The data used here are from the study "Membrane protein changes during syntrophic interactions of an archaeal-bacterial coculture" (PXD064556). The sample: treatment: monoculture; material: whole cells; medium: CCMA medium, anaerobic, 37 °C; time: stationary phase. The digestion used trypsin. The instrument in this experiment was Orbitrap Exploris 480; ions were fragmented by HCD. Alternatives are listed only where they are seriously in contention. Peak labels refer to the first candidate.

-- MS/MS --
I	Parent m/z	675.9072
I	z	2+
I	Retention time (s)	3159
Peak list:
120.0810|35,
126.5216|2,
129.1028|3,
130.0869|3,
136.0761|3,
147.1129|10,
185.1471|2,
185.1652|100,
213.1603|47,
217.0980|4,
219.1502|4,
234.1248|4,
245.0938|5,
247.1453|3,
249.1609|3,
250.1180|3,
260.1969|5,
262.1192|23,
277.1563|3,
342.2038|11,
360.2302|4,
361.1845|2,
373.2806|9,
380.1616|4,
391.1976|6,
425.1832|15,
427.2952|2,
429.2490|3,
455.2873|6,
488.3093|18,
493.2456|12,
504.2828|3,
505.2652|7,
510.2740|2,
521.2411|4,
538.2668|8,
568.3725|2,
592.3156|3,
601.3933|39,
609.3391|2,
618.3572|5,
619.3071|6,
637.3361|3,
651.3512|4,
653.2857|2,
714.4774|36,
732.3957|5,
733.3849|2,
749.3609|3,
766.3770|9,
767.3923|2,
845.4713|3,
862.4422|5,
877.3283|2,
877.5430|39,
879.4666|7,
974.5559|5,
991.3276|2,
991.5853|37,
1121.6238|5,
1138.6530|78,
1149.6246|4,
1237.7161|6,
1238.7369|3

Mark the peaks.
m/z 147.11: y1 +K
m/z 260.20: y2 +I
m/z 373.28: y3 +L
m/z 488.31: y4 +D
m/z 601.39: y5 +I
m/z 714.48: y6 +I
m/z 877.54: y7 +Y
m/z 991.59: y8 +N
m/z 1138.65: y9 +F
m/z 1237.72: y10 +V
m/z 213.16: b2 +LV
m/z 360.23: b3 +F
m/z 637.34: b5 +NY
m/z 129.10: y1-H2O
m/z 130.09: y1-NH3
m/z 974.56: y8-NH3
m/z 1121.62: y9-NH3
m/z 185.17: a2
m/z 609.34: a5
m/z 219.15: int. VF-CO
m/z 234.12: int. FN-CO
m/z 247.15: int. VF
m/z 249.16: int. YI-CO
m/z 262.12: int. FN
m/z 277.16: int. YI
m/z 342.20: int. IID
m/z 391.20: int. NYI
m/z 425.18: int. FNY
m/z 455.29: int. IIDL
m/z 504.28: int. NYII
m/z 505.27: int. YIID
m/z 538.27: int. FNYI
m/z 120.08: immonium F
m/z 136.08: immonium Y

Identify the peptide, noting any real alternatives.
LVFNYIIDLIK, probability 99%

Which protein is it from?
Exosome subunit (MMP0300, Q6M0H1, Methanococcus maripaludis), residues 66 to 76.

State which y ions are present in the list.
y1, y2, y3, y4, y5, y6, y7, y8, y9 and y10.